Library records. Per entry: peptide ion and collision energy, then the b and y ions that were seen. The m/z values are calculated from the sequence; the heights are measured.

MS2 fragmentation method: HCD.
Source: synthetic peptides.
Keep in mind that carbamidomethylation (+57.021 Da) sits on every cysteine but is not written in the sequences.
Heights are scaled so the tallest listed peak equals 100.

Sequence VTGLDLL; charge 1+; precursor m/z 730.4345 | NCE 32
201.1234	94	b2
245.1860	20	y2
258.1448	48	b3
360.2129	8	y3
371.2289	46	b4
473.2970	3	y4
486.2558	100	b5
530.3184	4	y5
599.3399	38	b6
631.3661	11	y6

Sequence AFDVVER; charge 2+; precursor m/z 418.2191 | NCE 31
175.1190	22	y1
219.1128	11	b2
304.1616	7	y2
334.1397	11	b3
403.2299	22	y3
502.2984	37	y4
617.3253	100	y5
764.3937	8	y6

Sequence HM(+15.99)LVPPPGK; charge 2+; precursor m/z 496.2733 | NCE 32
147.1128	13	y1
204.1343	5	y2
249.1307	8	b4²⁺
285.1016	23	b2
297.6570	32	b5²⁺
301.1870	40	y3
346.1834	4	b6²⁺
398.1856	11	b3
398.2398	38	y4
495.2926	100	y5
497.2541	75	b4
594.3068	7	b5
594.3610	3	y6
691.3596	3	b6
707.4450	6	y7
845.4338	1	b8
854.4804	6	y8

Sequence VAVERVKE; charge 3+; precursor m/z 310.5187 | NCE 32
148.0604	26	y1
171.1128	23	b2
276.1554	15	y2
375.2238	4	y3
380.2216	7	y6²⁺
415.7402	4	y7²⁺
531.3250	33	y4
660.3675	100	y5
759.4359	25	y6

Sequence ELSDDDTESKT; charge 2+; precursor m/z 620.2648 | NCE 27
120.0655	11	y1
243.1339	22	b2
248.1605	14	y2
330.1660	2	b3
335.1925	24	y3
464.2351	13	y4
499.2014	14	y9²⁺
555.7435	5	y10²⁺
565.2828	17	y5
680.3098	20	y6
795.3367	32	y7
905.3370	1	b8
910.3636	29	y8
992.3691	1	b9
997.3956	100	y9
1110.4797	2	y10